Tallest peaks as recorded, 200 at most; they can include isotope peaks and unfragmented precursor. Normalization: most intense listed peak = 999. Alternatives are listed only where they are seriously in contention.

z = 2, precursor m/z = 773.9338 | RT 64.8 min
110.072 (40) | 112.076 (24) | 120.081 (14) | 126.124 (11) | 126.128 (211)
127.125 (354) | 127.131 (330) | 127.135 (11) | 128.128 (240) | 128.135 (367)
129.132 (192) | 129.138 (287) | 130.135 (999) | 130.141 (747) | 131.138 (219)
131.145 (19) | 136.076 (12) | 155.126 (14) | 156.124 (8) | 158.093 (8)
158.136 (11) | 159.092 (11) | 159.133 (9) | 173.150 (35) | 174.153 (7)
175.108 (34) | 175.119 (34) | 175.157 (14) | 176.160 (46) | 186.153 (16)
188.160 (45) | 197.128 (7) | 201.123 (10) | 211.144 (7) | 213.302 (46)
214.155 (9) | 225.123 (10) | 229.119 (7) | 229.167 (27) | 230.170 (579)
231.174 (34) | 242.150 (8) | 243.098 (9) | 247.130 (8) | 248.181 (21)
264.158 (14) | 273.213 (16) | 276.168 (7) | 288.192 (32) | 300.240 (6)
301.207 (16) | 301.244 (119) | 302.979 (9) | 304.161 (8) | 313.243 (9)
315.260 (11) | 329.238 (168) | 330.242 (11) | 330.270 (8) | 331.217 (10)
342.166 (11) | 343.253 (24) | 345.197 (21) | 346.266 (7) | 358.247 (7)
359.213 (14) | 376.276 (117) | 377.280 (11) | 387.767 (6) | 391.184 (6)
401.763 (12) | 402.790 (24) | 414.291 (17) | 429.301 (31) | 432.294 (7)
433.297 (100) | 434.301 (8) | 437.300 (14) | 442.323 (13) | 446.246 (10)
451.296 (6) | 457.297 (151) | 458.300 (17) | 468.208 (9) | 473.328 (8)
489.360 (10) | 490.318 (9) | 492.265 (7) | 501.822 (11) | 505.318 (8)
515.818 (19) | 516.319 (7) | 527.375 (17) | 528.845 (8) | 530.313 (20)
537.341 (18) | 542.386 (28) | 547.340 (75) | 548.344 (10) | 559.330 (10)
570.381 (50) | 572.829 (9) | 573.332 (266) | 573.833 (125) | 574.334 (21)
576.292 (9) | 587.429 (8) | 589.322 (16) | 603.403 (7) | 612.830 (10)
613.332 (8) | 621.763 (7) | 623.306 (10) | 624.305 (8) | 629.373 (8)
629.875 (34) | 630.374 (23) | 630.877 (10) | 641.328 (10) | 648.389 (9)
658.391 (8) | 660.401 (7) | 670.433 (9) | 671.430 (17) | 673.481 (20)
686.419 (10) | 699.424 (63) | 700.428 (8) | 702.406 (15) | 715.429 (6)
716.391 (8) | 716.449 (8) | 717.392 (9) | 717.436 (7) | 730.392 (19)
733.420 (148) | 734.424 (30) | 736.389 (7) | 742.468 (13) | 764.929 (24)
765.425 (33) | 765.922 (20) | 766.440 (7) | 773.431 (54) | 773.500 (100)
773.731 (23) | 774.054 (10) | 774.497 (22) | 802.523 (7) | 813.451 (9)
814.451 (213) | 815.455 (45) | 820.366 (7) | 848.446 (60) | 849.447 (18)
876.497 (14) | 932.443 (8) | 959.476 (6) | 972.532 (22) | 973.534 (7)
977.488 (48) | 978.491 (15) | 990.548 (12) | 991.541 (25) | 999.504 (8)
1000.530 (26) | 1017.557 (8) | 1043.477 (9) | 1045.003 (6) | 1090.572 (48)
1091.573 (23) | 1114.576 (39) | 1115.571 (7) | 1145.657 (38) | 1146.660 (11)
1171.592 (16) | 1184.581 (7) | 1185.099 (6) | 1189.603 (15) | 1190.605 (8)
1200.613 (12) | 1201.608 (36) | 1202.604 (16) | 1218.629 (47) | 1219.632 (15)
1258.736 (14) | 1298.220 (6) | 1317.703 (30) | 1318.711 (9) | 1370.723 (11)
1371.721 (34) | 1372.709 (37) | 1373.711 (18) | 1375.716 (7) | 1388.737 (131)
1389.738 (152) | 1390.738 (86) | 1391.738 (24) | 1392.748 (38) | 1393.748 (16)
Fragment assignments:
tag reporter 126.12
tag reporter 126.13
tag reporter 127.13
tag reporter 127.13
tag reporter 127.14
tag reporter 128.13
tag reporter 128.14
tag reporter 129.13
tag reporter 129.14
tag reporter 130.14
tag reporter 130.14
tag reporter 131.14
tag reporter 131.15
immonium W 159.09
int QL-CO 214.16
intact tag 230.17
intact tag isotope 231.17
int QL 242.15
a(1) 301.24
b(1) 329.24
b(1) isotope 330.24
y(1) 376.28
y(1) isotope 377.28
a(2) 429.30
y(2) 433.30
y(2) isotope 434.30
b(2) 457.30
b(2) isotope 458.30
y(3)-NH3 530.31
a(3) 542.39
y(3) 547.34
y(3) isotope 548.34
b(3) 570.38
a(4) 671.43
b(4) 699.42
b(4) isotope 700.43
y(4)-NH3 716.39
y(4) 733.42
y(4) isotope 734.42
precursor-H2O++ 764.93
precursor-NH3++ 765.43
precursor-NH3++ isotope 765.92
b(5) 814.45
b(5) isotope 815.46
y(5) 848.45
y(5) isotope 849.45
y(6)-H2O 959.48
a(6) 972.53
a(6) isotope 973.53
y(6) 977.49
y(6) isotope 978.49
b(6) 1000.53
y(7) 1090.57
y(7) isotope 1091.57
b(7) 1114.58
b(7) isotope 1115.57
b(8) 1171.59
y(8)-H2O 1200.61
y(8)-NH3 1201.61
y(8)-NH3 isotope 1202.60
y(8) 1218.63
y(8) isotope 1219.63
Possible sequences: {"[+229.1629]-VQLEDWNGK[+229.1629]": "99%"}
Modified residues: a TMT 6/10/11-plex tag on the N-terminus and a TMT 6/10/11-plex tag on K9 | Formula: C64[13C]8H113N15[15N]2O20 | Monoisotopic mass: 1545.8557 Da | Error: -1.7 ppm | Matched intensity: 70% | Backbone bonds with an ion: 8 of 8 | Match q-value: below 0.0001 | Source protein: Fibrinogen gamma chain (FGG, F6W2Y1) | Species: Equus caballus | Observed mass: 1545.853 Da | Residues whose order the peaks leave open: none

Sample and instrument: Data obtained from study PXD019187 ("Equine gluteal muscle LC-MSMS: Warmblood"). Species: Equus caballus. Snap-frozen gluteal muscle in RIPA buffer; FASP trypsin digest; C18 desalting; TMT10 labelling, pooled; OFFGEL fractionation into 12 fractions; EASY-nLC 1200 C18 nano-LC; Q Exactive HF-X, top 20 HCD. Conditions of this sample: strain: Warmblood; material: gluteus medius muscle; mixed groups: myofibrillar myopathy and control horses in one TMT10 set; extract: RIPA buffer protein extract, tryptic peptides. Proteolysis: trypsin.